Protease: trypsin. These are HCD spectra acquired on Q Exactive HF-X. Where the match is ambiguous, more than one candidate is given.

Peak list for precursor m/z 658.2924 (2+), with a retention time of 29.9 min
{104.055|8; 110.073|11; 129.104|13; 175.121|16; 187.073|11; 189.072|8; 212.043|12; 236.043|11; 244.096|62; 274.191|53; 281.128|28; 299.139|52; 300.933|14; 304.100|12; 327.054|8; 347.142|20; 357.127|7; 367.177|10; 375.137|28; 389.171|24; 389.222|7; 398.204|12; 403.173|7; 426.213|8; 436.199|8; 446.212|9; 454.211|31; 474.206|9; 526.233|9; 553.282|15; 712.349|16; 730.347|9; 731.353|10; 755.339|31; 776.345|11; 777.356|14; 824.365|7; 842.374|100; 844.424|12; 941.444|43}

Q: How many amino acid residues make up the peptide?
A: Length: 14 residues.

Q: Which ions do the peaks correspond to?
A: immonium M (104.06) | immonium H (110.07) | b2 (187.07) | internal GM (189.07) | b3 (244.10) | internal DGM (304.10) | a4 (347.14) | b4-18 (357.13) | internal GATH (367.18) | b4 (375.14) | y4 (389.17) | a5 (446.21) | b5 (474.21) | y5 (526.23) | y8 (755.34) | y9-18 (824.37) | y9 (842.37) | y10 (941.44)

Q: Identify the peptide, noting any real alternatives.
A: ADGMVSGATHPTGD - firm

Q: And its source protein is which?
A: Phosphate acetyltransferase (pta, A0AB35FYY9, Leuconostoc gelidum), residues 120 to 133; number of other genes with the same peptide: 1.